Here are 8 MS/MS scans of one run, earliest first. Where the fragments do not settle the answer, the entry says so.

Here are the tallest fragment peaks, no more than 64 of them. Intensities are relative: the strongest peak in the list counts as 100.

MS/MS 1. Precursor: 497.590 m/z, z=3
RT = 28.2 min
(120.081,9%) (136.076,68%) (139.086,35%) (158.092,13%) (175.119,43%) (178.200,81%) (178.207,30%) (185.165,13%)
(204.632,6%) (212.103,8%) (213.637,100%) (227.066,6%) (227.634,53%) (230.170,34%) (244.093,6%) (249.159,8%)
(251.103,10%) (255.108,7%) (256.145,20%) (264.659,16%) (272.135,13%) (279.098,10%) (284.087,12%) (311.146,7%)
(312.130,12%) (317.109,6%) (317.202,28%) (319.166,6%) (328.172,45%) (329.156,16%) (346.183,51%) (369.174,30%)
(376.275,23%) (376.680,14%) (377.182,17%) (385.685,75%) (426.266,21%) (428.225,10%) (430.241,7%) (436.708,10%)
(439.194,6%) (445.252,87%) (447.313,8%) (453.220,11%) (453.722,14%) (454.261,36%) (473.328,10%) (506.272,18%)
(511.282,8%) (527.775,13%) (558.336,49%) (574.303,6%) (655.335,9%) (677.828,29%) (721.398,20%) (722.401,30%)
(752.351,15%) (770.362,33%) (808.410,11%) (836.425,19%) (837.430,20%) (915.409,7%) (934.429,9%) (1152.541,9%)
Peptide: no peptide assigned

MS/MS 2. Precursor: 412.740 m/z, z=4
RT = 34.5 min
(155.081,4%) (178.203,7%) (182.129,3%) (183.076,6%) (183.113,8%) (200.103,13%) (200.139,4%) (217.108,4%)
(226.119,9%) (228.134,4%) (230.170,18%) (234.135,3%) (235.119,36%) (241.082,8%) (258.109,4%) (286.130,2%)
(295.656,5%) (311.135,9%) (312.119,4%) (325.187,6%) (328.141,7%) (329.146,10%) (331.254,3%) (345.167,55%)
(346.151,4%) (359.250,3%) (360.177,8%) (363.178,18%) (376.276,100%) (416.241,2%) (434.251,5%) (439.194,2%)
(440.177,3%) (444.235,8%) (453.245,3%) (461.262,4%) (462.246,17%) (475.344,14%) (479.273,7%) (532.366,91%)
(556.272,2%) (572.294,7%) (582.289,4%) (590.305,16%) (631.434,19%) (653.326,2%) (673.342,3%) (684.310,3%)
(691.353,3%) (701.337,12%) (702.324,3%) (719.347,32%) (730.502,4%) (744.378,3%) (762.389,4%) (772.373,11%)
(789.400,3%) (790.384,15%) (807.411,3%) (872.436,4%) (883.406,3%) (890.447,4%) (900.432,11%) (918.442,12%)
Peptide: HPQVQEAQVVGVK[TMT6plex] [99%]
Fragment annotation:
(155.081,4%)[unassigned] (178.203,7%)[unassigned] (182.129,3%)[unassigned] (183.076,6%)[unassigned] (183.113,8%)[unassigned] (200.103,13%)[AQ internal] (200.139,4%)[QV-CO internal] (217.108,4%)[b2-H2O]
(226.119,9%)[PQ internal] (228.134,4%)[QV internal] (230.170,18%)[cleaved tag] (234.135,3%)[unassigned] (235.119,36%)[b2] (241.082,8%)[unassigned] (258.109,4%)[QE internal] (286.130,2%)[unassigned]
(295.656,5%)[b5(2+)] (311.135,9%)[QEA-H2O internal] (312.119,4%)[unassigned] (325.187,6%)[PQV internal] (328.141,7%)[unassigned] (329.146,10%)[QEA internal] (331.254,3%)[unassigned] (345.167,55%)[b3-H2O]
(346.151,4%)[b3-NH3] (359.250,3%)[y1-NH3] (360.177,8%)[b6(2+)] (363.178,18%)[b3] (376.276,100%)[y1] (416.241,2%)[unassigned] (434.251,5%)[a4] (439.194,2%)[unassigned]
(440.177,3%)[unassigned] (444.235,8%)[b4-H2O] (453.245,3%)[PQVQ internal] (461.262,4%)[unassigned] (462.246,17%)[b4] (475.344,14%)[y2] (479.273,7%)[unassigned] (532.366,91%)[y3]
(556.272,2%)[unassigned] (572.294,7%)[b5-H2O] (582.289,4%)[PQVQE internal] (590.305,16%)[b5] (631.434,19%)[y4] (653.326,2%)[PQVQEA internal] (673.342,3%)[unassigned] (684.310,3%)[unassigned]
(691.353,3%)[a6] (701.337,12%)[b6-H2O] (702.324,3%)[b6-NH3] (719.347,32%)[b6] (730.502,4%)[y5] (744.378,3%)[unassigned] (762.389,4%)[a7] (772.373,11%)[b7-H2O]
(789.400,3%)[unassigned] (790.384,15%)[b7] (807.411,3%)[unassigned] (872.436,4%)[unassigned] (883.406,3%)[unassigned] (890.447,4%)[a8] (900.432,11%)[b8-H2O] (918.442,12%)[b8]

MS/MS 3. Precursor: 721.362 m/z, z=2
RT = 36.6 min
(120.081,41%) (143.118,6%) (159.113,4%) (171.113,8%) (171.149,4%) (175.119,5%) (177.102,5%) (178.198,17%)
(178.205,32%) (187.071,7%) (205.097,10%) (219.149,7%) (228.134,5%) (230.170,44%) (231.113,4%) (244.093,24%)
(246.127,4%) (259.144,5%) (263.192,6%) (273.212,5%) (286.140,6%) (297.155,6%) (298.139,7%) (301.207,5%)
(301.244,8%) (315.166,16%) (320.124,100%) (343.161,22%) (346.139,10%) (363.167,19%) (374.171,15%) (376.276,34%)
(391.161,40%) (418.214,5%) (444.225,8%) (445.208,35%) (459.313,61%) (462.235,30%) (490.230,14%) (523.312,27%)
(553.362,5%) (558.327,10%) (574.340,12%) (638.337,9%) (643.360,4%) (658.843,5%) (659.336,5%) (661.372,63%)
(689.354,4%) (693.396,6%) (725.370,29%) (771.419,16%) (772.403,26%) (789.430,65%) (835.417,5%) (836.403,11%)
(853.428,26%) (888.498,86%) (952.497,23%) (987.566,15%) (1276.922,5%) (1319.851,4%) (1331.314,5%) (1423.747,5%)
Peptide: FGDAVVQSDM[Oxidation]K[TMT6plex] [99%]
Fragment annotation:
(120.081,41%)[F immonium] (143.118,6%)[unassigned] (159.113,4%)[unassigned] (171.113,8%)[unassigned] (171.149,4%)[unassigned] (175.119,5%)[unassigned] (177.102,5%)[a2] (178.198,17%)[unassigned]
(178.205,32%)[unassigned] (187.071,7%)[unassigned] (205.097,10%)[b2] (219.149,7%)[unassigned] (228.134,5%)[unassigned] (230.170,44%)[cleaved tag] (231.113,4%)[unassigned] (244.093,24%)[GDA internal]
(246.127,4%)[unassigned] (259.144,5%)[unassigned] (263.192,6%)[unassigned] (273.212,5%)[unassigned] (286.140,6%)[DAV internal] (297.155,6%)[VQS-H2O internal] (298.139,7%)[unassigned] (301.207,5%)[unassigned]
(301.244,8%)[unassigned] (315.166,16%)[VQS internal] (320.124,100%)[b3] (343.161,22%)[GDAV internal] (346.139,10%)[unassigned] (363.167,19%)[a4] (374.171,15%)[unassigned] (376.276,34%)[y1]
(391.161,40%)[b4] (418.214,5%)[y5-H2O(2+)] (444.225,8%)[unassigned] (445.208,35%)[unassigned] (459.313,61%)[y2-CH4SO] (462.235,30%)[a5] (490.230,14%)[b5] (523.312,27%)[y2]
(553.362,5%)[unassigned] (558.327,10%)[unassigned] (574.340,12%)[y3-CH4SO] (638.337,9%)[y3] (643.360,4%)[unassigned] (658.843,5%)[unassigned] (659.336,5%)[unassigned] (661.372,63%)[y4-CH4SO]
(689.354,4%)[unassigned] (693.396,6%)[unassigned] (725.370,29%)[y4] (771.419,16%)[unassigned] (772.403,26%)[unassigned] (789.430,65%)[y5-CH4SO] (835.417,5%)[y5-H2O] (836.403,11%)[y5-NH3]
(853.428,26%)[y5] (888.498,86%)[y6-CH4SO] (952.497,23%)[y6] (987.566,15%)[y7-CH4SO] (1276.922,5%)[unassigned] (1319.851,4%)[unassigned] (1331.314,5%)[unassigned] (1423.747,5%)[unassigned]

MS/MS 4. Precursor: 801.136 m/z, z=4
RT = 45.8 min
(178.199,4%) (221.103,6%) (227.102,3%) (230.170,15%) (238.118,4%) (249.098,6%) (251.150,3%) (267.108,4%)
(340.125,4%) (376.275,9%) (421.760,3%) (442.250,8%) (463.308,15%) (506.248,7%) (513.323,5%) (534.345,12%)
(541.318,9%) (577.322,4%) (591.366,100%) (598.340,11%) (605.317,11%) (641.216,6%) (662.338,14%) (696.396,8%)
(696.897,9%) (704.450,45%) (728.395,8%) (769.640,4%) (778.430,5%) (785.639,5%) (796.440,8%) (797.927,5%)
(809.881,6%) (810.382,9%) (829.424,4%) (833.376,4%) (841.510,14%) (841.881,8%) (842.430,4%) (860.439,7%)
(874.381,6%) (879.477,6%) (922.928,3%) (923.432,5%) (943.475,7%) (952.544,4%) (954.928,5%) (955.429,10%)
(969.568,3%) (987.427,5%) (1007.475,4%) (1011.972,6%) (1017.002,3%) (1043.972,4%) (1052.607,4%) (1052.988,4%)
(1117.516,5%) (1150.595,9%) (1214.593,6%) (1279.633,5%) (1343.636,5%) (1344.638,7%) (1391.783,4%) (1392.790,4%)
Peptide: [TMT6plex]-M[Dioxidation]EVGPTMVGDEHSDPELM[Oxidation]QHLGASK[TMT6plex] [25%] / [TMT6plex]-MEVGPTM[Dioxidation]VGDEHSDPELM[Oxidation]QHLGASK[TMT6plex] [10%]
The fragments leave the site open.
Fragment annotation under the best match:
(178.199,4%)[unassigned] (221.103,6%)[unassigned] (227.102,3%)[PE internal] (230.170,15%)[cleaved tag] (238.118,4%)[unassigned] (249.098,6%)[EH-H2O internal] (251.150,3%)[HL internal] (267.108,4%)[EH internal]
(340.125,4%)[HSD internal] (376.275,9%)[y1] (421.760,3%)[unassigned] (442.250,8%)[unassigned] (463.308,15%)[y2] (506.248,7%)[unassigned] (513.323,5%)[unassigned] (534.345,12%)[y3]
(541.318,9%)[unassigned] (577.322,4%)[unassigned] (591.366,100%)[y4] (598.340,11%)[unassigned] (605.317,11%)[unassigned] (641.216,6%)[unassigned] (662.338,14%)[unassigned] (696.396,8%)[y11-CH4SO(2+)]
(696.897,9%)[y11-CH4SO(2+)+i] (704.450,45%)[y5] (728.395,8%)[y11(2+)] (769.640,4%)[unassigned] (778.430,5%)[unassigned] (785.639,5%)[unassigned] (796.440,8%)[unassigned] (797.927,5%)[unassigned]
(809.881,6%)[unassigned] (810.382,9%)[unassigned] (829.424,4%)[y13(2+)] (833.376,4%)[unassigned] (841.510,14%)[y6] (841.881,8%)[unassigned] (842.430,4%)[unassigned] (860.439,7%)[unassigned]
(874.381,6%)[unassigned] (879.477,6%)[unassigned] (922.928,3%)[unassigned] (923.432,5%)[unassigned] (943.475,7%)[unassigned] (952.544,4%)[y7-NH3] (954.928,5%)[unassigned] (955.429,10%)[unassigned]
(969.568,3%)[y7] (987.427,5%)[unassigned] (1007.475,4%)[b7] (1011.972,6%)[unassigned] (1017.002,3%)[unassigned] (1043.972,4%)[unassigned] (1052.607,4%)[y8-CH4SO] (1052.988,4%)[unassigned]
(1117.516,5%)[unassigned] (1150.595,9%)[unassigned] (1214.593,6%)[unassigned] (1279.633,5%)[unassigned] (1343.636,5%)[unassigned] (1344.638,7%)[unassigned] (1391.783,4%)[y11-CH4SO] (1392.790,4%)[y11-CH4SO+i]

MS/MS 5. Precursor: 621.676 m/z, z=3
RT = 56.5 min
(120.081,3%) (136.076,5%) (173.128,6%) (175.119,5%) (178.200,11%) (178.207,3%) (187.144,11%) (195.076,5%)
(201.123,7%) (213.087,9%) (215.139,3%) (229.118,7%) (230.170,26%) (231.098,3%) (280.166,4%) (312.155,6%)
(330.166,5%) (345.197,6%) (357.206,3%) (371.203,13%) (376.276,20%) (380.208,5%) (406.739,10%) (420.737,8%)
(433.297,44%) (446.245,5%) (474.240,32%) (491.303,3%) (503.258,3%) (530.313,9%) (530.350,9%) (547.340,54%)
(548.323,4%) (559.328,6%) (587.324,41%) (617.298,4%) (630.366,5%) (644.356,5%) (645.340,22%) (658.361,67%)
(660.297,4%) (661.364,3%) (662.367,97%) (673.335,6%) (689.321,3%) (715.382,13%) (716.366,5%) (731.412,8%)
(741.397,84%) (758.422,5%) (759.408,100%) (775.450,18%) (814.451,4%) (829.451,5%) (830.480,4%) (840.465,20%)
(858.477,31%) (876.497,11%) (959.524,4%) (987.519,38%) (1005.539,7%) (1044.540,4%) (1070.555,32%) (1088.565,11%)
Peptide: [TMT6plex]-DEIATVETINN[Deamidated]GK[TMT6plex] [70%] / [TMT6plex]-DEIATVETIN[Deamidated]NGK[TMT6plex] [30%]
The fragments leave the site open.
Fragment annotation under the best match:
(120.081,3%)[unassigned] (136.076,5%)[unassigned] (173.128,6%)[TV-CO internal] (175.119,5%)[unassigned] (178.200,11%)[unassigned] (178.207,3%)[unassigned] (187.144,11%)[TI-CO internal] (195.076,5%)[unassigned]
(201.123,7%)[TV internal] (213.087,9%)[ET-H2O internal] (215.139,3%)[TI internal] (229.118,7%)[VE internal] (230.170,26%)[cleaved tag] (231.098,3%)[ET internal] (280.166,4%)[unassigned] (312.155,6%)[TVE-H2O internal]
(330.166,5%)[TVE internal] (345.197,6%)[b1] (357.206,3%)[unassigned] (371.203,13%)[unassigned] (376.276,20%)[y1] (380.208,5%)[unassigned] (406.739,10%)[unassigned] (420.737,8%)[unassigned]
(433.297,44%)[y2] (446.245,5%)[a2] (474.240,32%)[b2] (491.303,3%)[unassigned] (503.258,3%)[unassigned] (530.313,9%)[y3-H2O] (530.350,9%)[unassigned] (547.340,54%)[unassigned]
(548.323,4%)[y3] (559.328,6%)[a3] (587.324,41%)[b3] (617.298,4%)[unassigned] (630.366,5%)[a4] (644.356,5%)[y4-H2O] (645.340,22%)[y4-NH3] (658.361,67%)[b4]
(660.297,4%)[unassigned] (661.364,3%)[unassigned] (662.367,97%)[y4] (673.335,6%)[unassigned] (689.321,3%)[unassigned] (715.382,13%)[unassigned] (716.366,5%)[unassigned] (731.412,8%)[a5]
(741.397,84%)[b5-H2O] (758.422,5%)[y5-NH3] (759.408,100%)[b5] (775.450,18%)[y5] (814.451,4%)[unassigned] (829.451,5%)[unassigned] (830.480,4%)[a6] (840.465,20%)[b6-H2O]
(858.477,31%)[b6] (876.497,11%)[y6] (959.524,4%)[a7] (987.519,38%)[b7] (1005.539,7%)[y7] (1044.540,4%)[unassigned] (1070.555,32%)[b8-H2O] (1088.565,11%)[b8]

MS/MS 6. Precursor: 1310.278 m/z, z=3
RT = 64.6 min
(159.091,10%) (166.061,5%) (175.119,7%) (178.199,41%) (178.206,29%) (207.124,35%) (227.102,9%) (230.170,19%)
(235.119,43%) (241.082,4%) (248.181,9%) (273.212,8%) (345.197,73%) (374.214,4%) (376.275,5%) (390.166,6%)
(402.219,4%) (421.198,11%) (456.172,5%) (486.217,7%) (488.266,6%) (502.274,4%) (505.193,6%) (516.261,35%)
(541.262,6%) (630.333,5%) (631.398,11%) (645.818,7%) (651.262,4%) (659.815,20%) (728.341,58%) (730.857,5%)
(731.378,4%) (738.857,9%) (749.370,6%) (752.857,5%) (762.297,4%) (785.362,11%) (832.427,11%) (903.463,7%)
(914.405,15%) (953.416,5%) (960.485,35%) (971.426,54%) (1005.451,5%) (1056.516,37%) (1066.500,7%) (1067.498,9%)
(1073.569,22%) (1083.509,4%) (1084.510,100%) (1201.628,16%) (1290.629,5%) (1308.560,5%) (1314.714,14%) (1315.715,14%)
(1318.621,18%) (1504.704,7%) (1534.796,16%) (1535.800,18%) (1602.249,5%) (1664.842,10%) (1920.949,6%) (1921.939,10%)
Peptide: [TMT6plex]-N[Deamidated]GNPNGEGLPHWPEYDEQEGYLQIGATTQQAQR with an M+1 precursor [90%]
Fragment annotation:
(159.091,10%)[W immonium] (166.061,5%)[unassigned] (175.119,7%)[y1] (178.199,41%)[unassigned] (178.206,29%)[unassigned] (207.124,35%)[unassigned] (227.102,9%)[unassigned] (230.170,19%)[cleaved tag]
(235.119,43%)[unassigned] (241.082,4%)[unassigned] (248.181,9%)[unassigned] (273.212,8%)[unassigned] (345.197,73%)[b1] (374.214,4%)[y3] (376.275,5%)[unassigned] (390.166,6%)[PEY internal]
(402.219,4%)[b2] (421.198,11%)[PHW internal] (456.172,5%)[unassigned] (486.217,7%)[unassigned] (488.266,6%)[a3] (502.274,4%)[y4] (505.193,6%)[PEYD internal] (516.261,35%)[b3]
(541.262,6%)[unassigned] (630.333,5%)[y5] (631.398,11%)[unassigned] (645.818,7%)[unassigned] (651.262,4%)[unassigned] (659.815,20%)[unassigned] (728.341,58%)[unassigned] (730.857,5%)[unassigned]
(731.378,4%)[y6] (738.857,9%)[unassigned] (749.370,6%)[unassigned] (752.857,5%)[unassigned] (762.297,4%)[PEYDEQ internal] (785.362,11%)[unassigned] (832.427,11%)[y7] (903.463,7%)[y8]
(914.405,15%)[unassigned] (953.416,5%)[b8-NH3] (960.485,35%)[y9] (971.426,54%)[unassigned] (1005.451,5%)[unassigned] (1056.516,37%)[unassigned] (1066.500,7%)[b9-NH3] (1067.498,9%)[b9-NH3+i]
(1073.569,22%)[y10] (1083.509,4%)[unassigned] (1084.510,100%)[unassigned] (1201.628,16%)[y11] (1290.629,5%)[unassigned] (1308.560,5%)[unassigned] (1314.714,14%)[y12] (1315.715,14%)[y12+i]
(1318.621,18%)[unassigned] (1504.704,7%)[unassigned] (1534.796,16%)[y14] (1535.800,18%)[y14+i] (1602.249,5%)[unassigned] (1664.842,10%)[unassigned] (1920.949,6%)[y17] (1921.939,10%)[y17+i]

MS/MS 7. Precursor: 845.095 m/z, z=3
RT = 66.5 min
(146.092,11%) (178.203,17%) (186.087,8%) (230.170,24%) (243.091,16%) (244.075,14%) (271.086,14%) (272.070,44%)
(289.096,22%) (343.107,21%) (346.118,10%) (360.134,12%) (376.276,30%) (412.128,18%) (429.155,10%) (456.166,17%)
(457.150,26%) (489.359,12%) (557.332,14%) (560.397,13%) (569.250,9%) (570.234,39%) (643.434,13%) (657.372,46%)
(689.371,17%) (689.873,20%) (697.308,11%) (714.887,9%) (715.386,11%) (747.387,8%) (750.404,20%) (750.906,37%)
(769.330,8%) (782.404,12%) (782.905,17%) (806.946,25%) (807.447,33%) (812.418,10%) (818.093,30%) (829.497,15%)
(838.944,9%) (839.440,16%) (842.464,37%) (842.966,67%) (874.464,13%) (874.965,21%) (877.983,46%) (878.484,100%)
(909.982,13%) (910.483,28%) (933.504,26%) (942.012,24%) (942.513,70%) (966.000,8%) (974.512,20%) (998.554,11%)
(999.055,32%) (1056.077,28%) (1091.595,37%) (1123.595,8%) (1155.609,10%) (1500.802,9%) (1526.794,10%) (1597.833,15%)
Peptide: QC[Carbamidomethyl]ANLQAAIADAEQRGEM[Oxidation]ALK[TMT6plex] [99%]
Fragment annotation:
(146.092,11%)[unassigned] (178.203,17%)[unassigned] (186.087,8%)[unassigned] (230.170,24%)[cleaved tag] (243.091,16%)[unassigned] (244.075,14%)[unassigned] (271.086,14%)[b2-H2O] (272.070,44%)[b2-NH3]
(289.096,22%)[b2] (343.107,21%)[b3-NH3] (346.118,10%)[C[Carbamidomethyl]AN internal] (360.134,12%)[b3] (376.276,30%)[y1] (412.128,18%)[unassigned] (429.155,10%)[unassigned] (456.166,17%)[b4-H2O]
(457.150,26%)[b4-NH3] (489.359,12%)[y2] (557.332,14%)[unassigned] (560.397,13%)[y3] (569.250,9%)[b5-H2O] (570.234,39%)[b5-NH3] (643.434,13%)[y4-CH4SO] (657.372,46%)[y10-CH4SO(2+)]
(689.371,17%)[y10(2+)] (689.873,20%)[y10(2+)+i] (697.308,11%)[b6-H2O] (714.887,9%)[unassigned] (715.386,11%)[unassigned] (747.387,8%)[unassigned] (750.404,20%)[y12-CH4SO(2+)] (750.906,37%)[unassigned]
(769.330,8%)[b7-NH3] (782.404,12%)[y12(2+)] (782.905,17%)[y12(2+)+i] (806.946,25%)[y13-CH4SO(2+)] (807.447,33%)[y13-CH4SO(2+)+i] (812.418,10%)[unassigned] (818.093,30%)[unassigned] (829.497,15%)[y6-CH4SO]
(838.944,9%)[y13(2+)] (839.440,16%)[y13(2+)+i] (842.464,37%)[y14-CH4SO(2+)] (842.966,67%)[y14-CH4SO(2+)+i] (874.464,13%)[y14(2+)] (874.965,21%)[y14(2+)+i] (877.983,46%)[y15-CH4SO(2+)] (878.484,100%)[unassigned]
(909.982,13%)[y15(2+)] (910.483,28%)[unassigned] (933.504,26%)[unassigned] (942.012,24%)[unassigned] (942.513,70%)[unassigned] (966.000,8%)[unassigned] (974.512,20%)[unassigned] (998.554,11%)[unassigned]
(999.055,32%)[unassigned] (1056.077,28%)[unassigned] (1091.595,37%)[unassigned] (1123.595,8%)[unassigned] (1155.609,10%)[unassigned] (1500.802,9%)[unassigned] (1526.794,10%)[unassigned] (1597.833,15%)[unassigned]

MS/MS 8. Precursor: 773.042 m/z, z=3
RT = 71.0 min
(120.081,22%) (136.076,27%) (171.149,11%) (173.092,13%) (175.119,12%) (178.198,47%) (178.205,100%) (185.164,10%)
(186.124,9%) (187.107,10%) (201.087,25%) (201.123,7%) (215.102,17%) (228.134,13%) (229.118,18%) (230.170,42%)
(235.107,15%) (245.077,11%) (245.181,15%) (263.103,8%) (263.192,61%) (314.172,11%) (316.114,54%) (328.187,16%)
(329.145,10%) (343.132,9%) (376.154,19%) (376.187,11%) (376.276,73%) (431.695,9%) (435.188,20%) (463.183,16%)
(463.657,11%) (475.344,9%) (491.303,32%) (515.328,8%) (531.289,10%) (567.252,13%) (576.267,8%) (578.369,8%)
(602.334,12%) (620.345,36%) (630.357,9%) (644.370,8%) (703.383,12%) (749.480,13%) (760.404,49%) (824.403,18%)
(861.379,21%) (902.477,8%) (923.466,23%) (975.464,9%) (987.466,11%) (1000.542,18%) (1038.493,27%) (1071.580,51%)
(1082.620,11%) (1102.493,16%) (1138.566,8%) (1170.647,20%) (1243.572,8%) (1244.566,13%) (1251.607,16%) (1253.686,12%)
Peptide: AEDFIVDVINVDYGM[Oxidation]EDK[TMT6plex] [99%]
Fragment annotation:
(120.081,22%)[F immonium] (136.076,27%)[Y immonium] (171.149,11%)[unassigned] (173.092,13%)[a2] (175.119,12%)[unassigned] (178.198,47%)[unassigned] (178.205,100%)[unassigned] (185.164,10%)[unassigned]
(186.124,9%)[unassigned] (187.107,10%)[unassigned] (201.087,25%)[b2] (201.123,7%)[unassigned] (215.102,17%)[unassigned] (228.134,13%)[unassigned] (229.118,18%)[unassigned] (230.170,42%)[cleaved tag]
(235.107,15%)[unassigned] (245.077,11%)[unassigned] (245.181,15%)[unassigned] (263.103,8%)[unassigned] (263.192,61%)[unassigned] (314.172,11%)[VDV internal] (316.114,54%)[b3] (328.187,16%)[IVD internal]
(329.145,10%)[NVD internal] (343.132,9%)[unassigned] (376.154,19%)[unassigned] (376.187,11%)[DFI internal] (376.276,73%)[y1] (431.695,9%)[unassigned] (435.188,20%)[a4] (463.183,16%)[b4]
(463.657,11%)[unassigned] (475.344,9%)[unassigned] (491.303,32%)[y2] (515.328,8%)[unassigned] (531.289,10%)[unassigned] (567.252,13%)[unassigned] (576.267,8%)[b5] (578.369,8%)[unassigned]
(602.334,12%)[y3-H2O] (620.345,36%)[y3] (630.357,9%)[unassigned] (644.370,8%)[unassigned] (703.383,12%)[y4-CH4SO] (749.480,13%)[unassigned] (760.404,49%)[y5-CH4SO] (824.403,18%)[y5]
(861.379,21%)[unassigned] (902.477,8%)[unassigned] (923.466,23%)[y6-CH4SO] (975.464,9%)[unassigned] (987.466,11%)[y6] (1000.542,18%)[unassigned] (1038.493,27%)[y7-CH4SO] (1071.580,51%)[unassigned]
(1082.620,11%)[unassigned] (1102.493,16%)[y7] (1138.566,8%)[unassigned] (1170.647,20%)[unassigned] (1243.572,8%)[unassigned] (1244.566,13%)[unassigned] (1251.607,16%)[y9-CH4SO] (1253.686,12%)[unassigned]

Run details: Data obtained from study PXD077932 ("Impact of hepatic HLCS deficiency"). Biological source: Mus musculus. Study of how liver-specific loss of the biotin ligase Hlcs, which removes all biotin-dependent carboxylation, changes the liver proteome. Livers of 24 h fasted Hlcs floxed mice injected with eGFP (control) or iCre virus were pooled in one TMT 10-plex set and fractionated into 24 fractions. Sample conditions: run type: fraction series; material: liver; genotype: Hlcs floxed; time: 24 h fasted; tmt mix: eGFP-injected control and iCre-injected Hlcs liver knockout; fraction: 22. Digestion of the proteins employed trypsin. Tandem mass spectra were obtained on Orbitrap Fusion Lumos by means of HCD fragmentation.